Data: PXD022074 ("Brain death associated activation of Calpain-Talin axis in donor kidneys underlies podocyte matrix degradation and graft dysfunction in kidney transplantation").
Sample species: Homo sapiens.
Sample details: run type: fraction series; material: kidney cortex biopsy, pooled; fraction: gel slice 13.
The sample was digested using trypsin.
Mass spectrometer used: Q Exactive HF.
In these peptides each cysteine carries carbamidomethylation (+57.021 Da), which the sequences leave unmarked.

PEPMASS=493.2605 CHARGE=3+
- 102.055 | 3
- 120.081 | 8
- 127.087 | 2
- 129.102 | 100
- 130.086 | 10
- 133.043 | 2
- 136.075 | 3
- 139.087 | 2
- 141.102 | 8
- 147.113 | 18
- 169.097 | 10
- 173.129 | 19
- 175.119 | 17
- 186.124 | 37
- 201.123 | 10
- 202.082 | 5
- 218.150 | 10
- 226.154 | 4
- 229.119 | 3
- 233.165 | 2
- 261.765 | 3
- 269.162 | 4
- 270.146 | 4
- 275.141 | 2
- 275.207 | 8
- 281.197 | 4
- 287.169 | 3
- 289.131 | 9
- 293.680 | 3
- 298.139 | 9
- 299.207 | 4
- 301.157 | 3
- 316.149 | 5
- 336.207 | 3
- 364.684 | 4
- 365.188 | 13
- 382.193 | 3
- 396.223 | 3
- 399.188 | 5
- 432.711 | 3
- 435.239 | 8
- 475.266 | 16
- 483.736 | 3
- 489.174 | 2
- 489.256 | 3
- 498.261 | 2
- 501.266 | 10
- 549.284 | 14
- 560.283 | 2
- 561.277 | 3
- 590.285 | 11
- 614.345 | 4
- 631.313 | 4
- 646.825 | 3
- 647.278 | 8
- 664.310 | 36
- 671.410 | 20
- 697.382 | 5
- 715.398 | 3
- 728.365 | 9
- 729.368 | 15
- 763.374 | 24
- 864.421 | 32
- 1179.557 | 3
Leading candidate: GKIN(+0.98)SITVDNCKK
Reliability: fairly high, 95%
PTMs: deamidation on N4; Chemical formula: C61H108N18O22S; Monoisotopic mass: 1476.7606 Da; Mass error: -0.6 ppm; Share of listed intensity explained: 71%; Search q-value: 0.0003; Source protein: Adenylyl cyclase-associated protein 1 (CAP1, Q01518); Protein positions: 365-377; Protein's organism: Homo sapiens; Neutral mass: 1476.760 Da
Labelled peaks:
129.102: y1-H2O
130.086: y1-NH3
133.043: imm(C(cam))
141.102: b3-H2O^2+
147.113: y1
169.097: b2-NH3
173.129: internal SI-CO
186.124: b2
201.123: internal SI
229.119: internal IN(+0.98)
275.141: y4^2+
275.207: y2
281.197: b3-H2O
289.131: internal CK
298.139: internal IN(+0.98)S-H2O
299.207: b3
316.149: internal IN(+0.98)S
382.193: y6^2+
396.223: b4-H2O
432.711: y7^2+
435.239: y3
489.174: internal VDNC
489.256: y8^2+
501.266: b5
549.284: y4
590.285: y10^2+
614.345: b6
646.825: y11^2+
647.278: y5-NH3
664.310: y5
697.382: b7-H2O
715.398: b7
763.374: y6
864.421: y7
1179.557: y10